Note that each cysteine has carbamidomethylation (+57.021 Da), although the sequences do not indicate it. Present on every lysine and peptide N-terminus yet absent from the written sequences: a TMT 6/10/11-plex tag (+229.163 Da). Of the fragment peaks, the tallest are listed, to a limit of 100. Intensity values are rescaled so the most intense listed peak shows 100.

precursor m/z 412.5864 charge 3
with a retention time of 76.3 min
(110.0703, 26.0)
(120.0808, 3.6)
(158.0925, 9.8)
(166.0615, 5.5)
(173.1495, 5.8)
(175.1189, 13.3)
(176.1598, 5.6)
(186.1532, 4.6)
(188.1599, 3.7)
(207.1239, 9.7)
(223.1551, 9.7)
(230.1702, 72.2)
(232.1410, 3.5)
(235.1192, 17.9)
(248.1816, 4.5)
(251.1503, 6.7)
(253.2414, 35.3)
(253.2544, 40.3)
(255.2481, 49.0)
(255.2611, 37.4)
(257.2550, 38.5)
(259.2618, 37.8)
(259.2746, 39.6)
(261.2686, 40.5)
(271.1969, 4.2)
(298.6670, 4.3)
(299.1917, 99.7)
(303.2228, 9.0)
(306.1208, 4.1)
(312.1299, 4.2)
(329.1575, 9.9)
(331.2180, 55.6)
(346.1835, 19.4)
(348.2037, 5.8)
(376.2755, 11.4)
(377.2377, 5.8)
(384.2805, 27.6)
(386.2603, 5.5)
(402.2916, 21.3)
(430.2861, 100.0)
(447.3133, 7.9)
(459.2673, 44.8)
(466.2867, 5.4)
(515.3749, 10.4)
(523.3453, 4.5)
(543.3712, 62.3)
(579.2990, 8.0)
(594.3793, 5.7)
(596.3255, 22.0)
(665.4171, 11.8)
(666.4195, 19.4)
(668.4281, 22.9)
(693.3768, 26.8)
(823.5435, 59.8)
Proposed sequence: TVIPHLNGR (secure, 99%)
Elemental formula: C52[13C]4H95N16[15N]O14
Precursor error: +2.0 ppm
Matched intensity: 43%
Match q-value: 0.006
Observed mass: 1234.737 Da
Specificity: one end was not made by the enzyme
Order not fixed by the main ion series: none
Ion assignments:
110.0703  H immonium
158.0925  y1-NH3
175.1189  y1
230.1702  cleaved tag
232.1410  y2
298.6670  y5²⁺
303.2228  a1
329.1575  y3-NH3
331.2180  b1
346.1835  y3
348.2037  internal-IPH
402.2916  a2
430.2861  b2
459.2673  y4
515.3749  a3
543.3712  b3
579.2990  y5-NH3
596.3255  y5
693.3768  y6

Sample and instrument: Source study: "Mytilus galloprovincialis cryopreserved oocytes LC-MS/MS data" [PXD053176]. The sample originates from Mytilus galloprovincialis. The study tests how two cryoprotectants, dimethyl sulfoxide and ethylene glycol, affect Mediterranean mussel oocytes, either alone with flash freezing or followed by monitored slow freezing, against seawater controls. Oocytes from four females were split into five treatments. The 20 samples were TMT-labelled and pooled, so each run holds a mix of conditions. Conditions of this sample: material: oocytes; multiplexed conditions: seawater control, DMSO 1.5 M, ethylene glycol 1.5 M, each cryoprotectant with flash freezing or monitored slow freezing; fraction: 7. The protein sample was treated with trypsin for digestion. Tandem mass spectra were obtained on LTQ Orbitrap Elite.